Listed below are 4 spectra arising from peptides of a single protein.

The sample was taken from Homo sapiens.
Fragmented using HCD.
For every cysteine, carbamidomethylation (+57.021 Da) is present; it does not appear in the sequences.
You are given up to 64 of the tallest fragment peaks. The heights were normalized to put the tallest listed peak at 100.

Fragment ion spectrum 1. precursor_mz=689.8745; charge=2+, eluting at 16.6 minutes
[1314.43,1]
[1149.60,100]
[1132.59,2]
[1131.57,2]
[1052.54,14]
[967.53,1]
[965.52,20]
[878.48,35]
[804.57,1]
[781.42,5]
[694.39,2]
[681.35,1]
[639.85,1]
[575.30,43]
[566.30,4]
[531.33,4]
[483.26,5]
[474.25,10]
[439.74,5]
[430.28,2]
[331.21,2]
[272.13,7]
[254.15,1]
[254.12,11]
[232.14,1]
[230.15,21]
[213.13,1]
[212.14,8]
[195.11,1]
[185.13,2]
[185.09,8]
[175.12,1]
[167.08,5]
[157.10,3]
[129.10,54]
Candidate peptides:
  TKPSSPSYTVVGR 0.99
Fragment annotation: 175.12 -> y(1) +R, 232.14 -> y(2) +G, 331.21 -> y(3) +V, 430.28 -> y(4) +V, 531.33 -> y(5) +T, 694.39 -> y(6) +Y, 781.42 -> y(7) +S, 878.48 -> y(8) +P, 439.74 -> y(8)^2, 965.52 -> y(9) +S, 483.26 -> y(9)^2, 1052.54 -> y(10) +S, 1149.60 -> y(11) +P, 575.30 -> y(11)^2, 230.15 -> b(2) +TK, 474.25 -> y(9)-H2O^2, 566.30 -> y(11)-H2O^2, 212.14 -> b(2)-H2O, 213.13 -> b(2)-NH3, 129.10 -> internal VG-CO, 157.10 -> internal VG, 167.08 -> internal PS-H2O, 185.09 -> internal PS, 254.12 -> internal PSS-H2O, 272.13 -> internal PSS

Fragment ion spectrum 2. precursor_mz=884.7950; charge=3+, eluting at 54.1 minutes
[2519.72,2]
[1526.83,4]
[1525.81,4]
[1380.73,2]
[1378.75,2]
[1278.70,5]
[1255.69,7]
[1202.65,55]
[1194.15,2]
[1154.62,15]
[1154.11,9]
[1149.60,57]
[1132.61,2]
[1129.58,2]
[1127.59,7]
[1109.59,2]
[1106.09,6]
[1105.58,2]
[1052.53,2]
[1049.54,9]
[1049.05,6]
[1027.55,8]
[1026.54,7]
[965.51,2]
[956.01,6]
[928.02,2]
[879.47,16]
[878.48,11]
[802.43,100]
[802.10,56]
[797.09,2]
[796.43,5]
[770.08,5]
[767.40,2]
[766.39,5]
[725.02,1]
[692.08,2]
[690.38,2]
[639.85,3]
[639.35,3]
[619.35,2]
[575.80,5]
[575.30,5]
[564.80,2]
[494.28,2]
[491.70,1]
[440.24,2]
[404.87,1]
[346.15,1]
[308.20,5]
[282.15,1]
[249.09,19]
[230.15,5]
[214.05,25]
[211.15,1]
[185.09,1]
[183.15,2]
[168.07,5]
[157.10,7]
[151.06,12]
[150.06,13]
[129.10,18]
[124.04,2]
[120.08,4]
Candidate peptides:
  TM[+15.9949]PPLWGSQIFTKPSSPSYTVVGR 0.99
Fragment annotation: 878.48 -> y(8), 965.51 -> y(9) +S, 1052.53 -> y(10) +S, 1149.60 -> y(11) +P, 575.30 -> y(11)^2, 639.35 -> y(12)^2 +K, 1378.75 -> y(13) +T, 1525.81 -> y(14) +F, 956.01 -> y(18)^2, 1049.05 -> y(19)^2 +W, 1105.58 -> y(20)^2 +L, 1154.11 -> y(21)^2 +P, 1202.65 -> y(22)^2 +P, 802.10 -> y(22)^3, 249.09 -> b(2) +TM[+15.9949], 346.15 -> b(3) +P, 1194.15 -> y(22)-NH3^2, 185.09 -> b(2)-CH4SO, 282.15 -> b(3)-CH4SO, 308.20 -> internal PPL, 494.28 -> internal PPLW, 120.08 -> imm. F, 575.80 -> y(11)^2 13C, 639.85 -> y(12)^2 13C, 802.43 -> y(22)^3 13C, 1154.62 -> y(21)^2 13C, 1526.83 -> y(14) 13C

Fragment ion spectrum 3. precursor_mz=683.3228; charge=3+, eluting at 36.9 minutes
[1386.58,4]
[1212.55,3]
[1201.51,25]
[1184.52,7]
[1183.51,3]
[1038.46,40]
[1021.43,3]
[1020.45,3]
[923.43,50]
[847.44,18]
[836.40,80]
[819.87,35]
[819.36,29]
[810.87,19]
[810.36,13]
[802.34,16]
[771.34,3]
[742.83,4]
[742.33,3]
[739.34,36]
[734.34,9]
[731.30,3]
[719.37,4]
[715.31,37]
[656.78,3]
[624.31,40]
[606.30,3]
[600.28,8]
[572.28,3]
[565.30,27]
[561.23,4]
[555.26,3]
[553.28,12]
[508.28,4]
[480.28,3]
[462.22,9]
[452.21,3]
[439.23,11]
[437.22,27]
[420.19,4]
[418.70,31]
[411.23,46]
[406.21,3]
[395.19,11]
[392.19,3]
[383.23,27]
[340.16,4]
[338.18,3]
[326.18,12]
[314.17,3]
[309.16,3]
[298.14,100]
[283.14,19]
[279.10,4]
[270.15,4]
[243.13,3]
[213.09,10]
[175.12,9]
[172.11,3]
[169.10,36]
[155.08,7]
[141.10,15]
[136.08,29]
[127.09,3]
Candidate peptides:
  PAEIPGPGQYDSPDANTYR 0.99
Fragment annotation: 175.12 -> y(1) +R, 338.18 -> y(2) +Y, 439.23 -> y(3) +T, 553.28 -> y(4) +N, 624.31 -> y(5) +A, 739.34 -> y(6) +D, 836.40 -> y(7) +P, 418.70 -> y(7)^2, 923.43 -> y(8) +S, 462.22 -> y(8)^2, 1038.46 -> y(9) +D, 1201.51 -> y(10) +Y, 742.33 -> y(13)^2 +PGQ, 819.36 -> y(15)^2 +PG, 169.10 -> b(2) +PA, 298.14 -> b(3) +E, 411.23 -> b(4) +I, 508.28 -> b(5) +P, 565.30 -> b(6) +G, 719.37 -> b(8) +PG, 847.44 -> b(9) +Q, 1212.55 -> b(12) +YDS, 606.30 -> y(5)-H2O, 1020.45 -> y(9)-H2O, 1021.43 -> y(9)-NH3, 1183.51 -> y(10)-H2O, 656.78 -> y(11)-NH3^2, 810.36 -> y(15)-H2O^2, 141.10 -> a(2), 270.15 -> a(3), 383.23 -> a(4), 480.28 -> a(5), 127.09 -> internal PG-CO, 155.08 -> internal PG, 213.09 -> internal PD, 243.13 -> internal EI, 279.10 -> internal YD, 283.14 -> internal PGQ, 309.16 -> internal PGPG, 314.17 -> internal AEI, 340.16 -> internal GPGQ, 437.22 -> internal PGPGQ, 561.23 -> internal PGQYD, 600.28 -> internal PGPGQY, 136.08 -> imm. Y, 742.83 -> y(13)^2 13C, 810.87 -> y(15)-H2O^2 13C, 819.87 -> y(15)^2 13C

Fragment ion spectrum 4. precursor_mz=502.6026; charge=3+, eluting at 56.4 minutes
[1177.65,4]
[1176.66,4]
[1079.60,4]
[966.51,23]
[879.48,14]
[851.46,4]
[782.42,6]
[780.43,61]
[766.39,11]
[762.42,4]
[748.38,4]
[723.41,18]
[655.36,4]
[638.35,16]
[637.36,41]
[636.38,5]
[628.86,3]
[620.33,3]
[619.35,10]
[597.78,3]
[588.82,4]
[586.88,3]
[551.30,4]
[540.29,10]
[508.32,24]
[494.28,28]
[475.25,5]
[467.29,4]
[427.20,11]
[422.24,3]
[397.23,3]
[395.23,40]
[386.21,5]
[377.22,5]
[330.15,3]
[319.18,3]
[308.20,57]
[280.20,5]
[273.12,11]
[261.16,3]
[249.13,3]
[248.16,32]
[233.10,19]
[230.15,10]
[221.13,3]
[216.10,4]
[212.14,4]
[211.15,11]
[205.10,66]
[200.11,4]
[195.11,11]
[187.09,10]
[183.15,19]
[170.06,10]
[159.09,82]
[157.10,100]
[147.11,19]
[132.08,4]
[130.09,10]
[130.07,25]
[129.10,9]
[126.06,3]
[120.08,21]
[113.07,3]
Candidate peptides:
  TMPPLWGSQIFTK 0.99
Fragment annotation: 147.11 -> y(1) +K, 248.16 -> y(2) +T, 395.23 -> y(3) +F, 508.32 -> y(4) +I, 636.38 -> y(5) +Q, 723.41 -> y(6) +S, 780.43 -> y(7) +G, 966.51 -> y(8) +W, 1079.60 -> y(9) +L, 588.82 -> y(10)^2 +P, 637.36 -> y(11)^2 +P, 233.10 -> b(2) +TM, 330.15 -> b(3) +P, 427.20 -> b(4) +P, 540.29 -> b(5) +L, 129.10 -> y(1)-H2O, 130.09 -> y(1)-NH3, 230.15 -> y(2)-H2O, 377.22 -> y(3)-H2O, 619.35 -> y(5)-NH3, 762.42 -> y(7)-H2O, 475.25 -> y(8)-NH3^2, 205.10 -> a(2), 183.15 -> internal PL-CO, 195.11 -> internal PP, 211.15 -> internal PL, 216.10 -> internal SQ, 221.13 -> internal FT-CO, 249.13 -> internal FT, 261.16 -> internal IF, 273.12 -> internal GSQ, 308.20 -> internal PPL, 386.21 -> internal GSQI, 397.23 -> internal PLW, 494.28 -> internal PPLW, 551.30 -> internal PPLWG, 120.08 -> imm. F, 159.09 -> imm. W

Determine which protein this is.
Protein CIMAP1D (CIMAP1D, Q3SX64).

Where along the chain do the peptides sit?
TMPPLWGSQIFTK (165-177), TMPPLWGSQIFTKPSSPSYTVVGR (165-188), TKPSSPSYTVVGR (176-188), PAEIPGPGQYDSPDANTYR (198-216).

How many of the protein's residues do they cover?
Covered: 43 of 289 residues = 15%.